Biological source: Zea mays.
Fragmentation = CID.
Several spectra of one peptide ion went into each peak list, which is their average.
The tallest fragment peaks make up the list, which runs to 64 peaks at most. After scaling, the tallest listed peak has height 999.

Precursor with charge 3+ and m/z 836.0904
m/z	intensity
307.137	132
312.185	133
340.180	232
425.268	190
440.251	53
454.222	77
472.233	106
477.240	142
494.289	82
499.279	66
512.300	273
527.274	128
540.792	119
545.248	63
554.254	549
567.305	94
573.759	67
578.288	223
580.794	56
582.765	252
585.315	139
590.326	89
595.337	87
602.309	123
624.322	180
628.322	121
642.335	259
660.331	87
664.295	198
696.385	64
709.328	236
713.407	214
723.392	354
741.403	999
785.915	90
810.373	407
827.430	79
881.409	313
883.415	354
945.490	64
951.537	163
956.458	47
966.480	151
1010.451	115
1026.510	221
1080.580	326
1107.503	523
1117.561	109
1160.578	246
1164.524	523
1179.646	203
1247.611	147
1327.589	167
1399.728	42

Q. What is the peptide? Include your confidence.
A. TLGAELGVPIEVYGPEATMTGIC(+57.02)K
Confidence in the match: 0.99

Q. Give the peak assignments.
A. {"307.137": "y2+", "477.240": "y4+", "578.288": "y5+", "709.328": "y6+", "810.373": "y7+", "881.409": "y8+", "1010.451": "y9+", "1107.503": "y10+", "554.254": "y10++", "1164.524": "y11+", "582.765": "y11++", "1327.589": "y12+", "664.295": "y12++", "883.415": "y16++", "472.233": "b5+", "585.315": "b6+", "642.335": "b7+", "741.403": "b8+", "951.537": "b10+", "1080.580": "b11+", "1179.646": "b12+", "1399.728": "b14+", "545.248": "y10-H2O++", "573.759": "y11-H2O++", "454.222": "b5-H2O+", "567.305": "b6-H2O+", "624.322": "b7-H2O+", "723.392": "b8-H2O+", "713.407": "a8+", "340.180": "internal-PIE", "602.309": "internal-PIEVY"}

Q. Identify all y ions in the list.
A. y2, y4, y5, y6, y7, y8, y9, y10, y11, y12 and y16.

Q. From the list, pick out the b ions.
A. b5, b6, b7, b8, b10, b11, b12 and b14.

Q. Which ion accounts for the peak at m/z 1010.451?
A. Ion: y9+. m/z: 1010.451. Corresponds to the last 9 residues (EATMTGICK), charge 1+.

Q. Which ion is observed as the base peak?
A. At m/z 741.403: b8+, corresponding to the first 8 residues (TLGAELGV), charge 1+.